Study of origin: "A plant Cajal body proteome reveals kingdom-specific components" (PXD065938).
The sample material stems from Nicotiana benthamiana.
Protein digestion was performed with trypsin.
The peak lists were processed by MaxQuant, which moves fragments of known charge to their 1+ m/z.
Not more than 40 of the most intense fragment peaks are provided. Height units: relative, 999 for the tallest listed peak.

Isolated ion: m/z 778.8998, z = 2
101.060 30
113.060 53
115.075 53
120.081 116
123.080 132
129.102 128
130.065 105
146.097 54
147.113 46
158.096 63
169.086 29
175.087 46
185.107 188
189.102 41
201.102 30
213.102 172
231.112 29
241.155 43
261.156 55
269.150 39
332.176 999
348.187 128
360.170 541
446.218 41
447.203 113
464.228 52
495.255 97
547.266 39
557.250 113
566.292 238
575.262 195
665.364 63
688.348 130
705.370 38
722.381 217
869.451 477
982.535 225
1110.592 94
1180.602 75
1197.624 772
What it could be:
- [Delta:H(2)C(2)]-FWSQIFGVAFSNK: 0.75
Observed mass: 1555.785 Da
Ion assignments:
101.060 30 ?
113.060 53 ?
115.075 53 ?
120.081 116 imm F
123.080 132 ?
129.102 128 y(1)-H2O
130.065 105 ?
146.097 54 a(1)
147.113 46 y(1)
158.096 63 ?
169.086 29 ?
175.087 46 ?
185.107 188 ?
189.102 41 ?
201.102 30 ?
213.102 172 ?
231.112 29 ?
241.155 43 ?
261.156 55 y(2)
269.150 39 ?
332.176 999 a(2)
348.187 128 y(3)
360.170 541 b(2)
446.218 41 ?
447.203 113 b(3)
464.228 52 ?
495.255 97 y(4)
547.266 39 a(4)
557.250 113 b(4)-H2O
566.292 238 y(5)
575.262 195 b(4)
665.364 63 y(6)
688.348 130 b(5)
705.370 38 ?
722.381 217 y(7)
869.451 477 y(8)
982.535 225 y(9)
1110.592 94 y(10)
1180.602 75 y(11)-NH3
1197.624 772 y(11)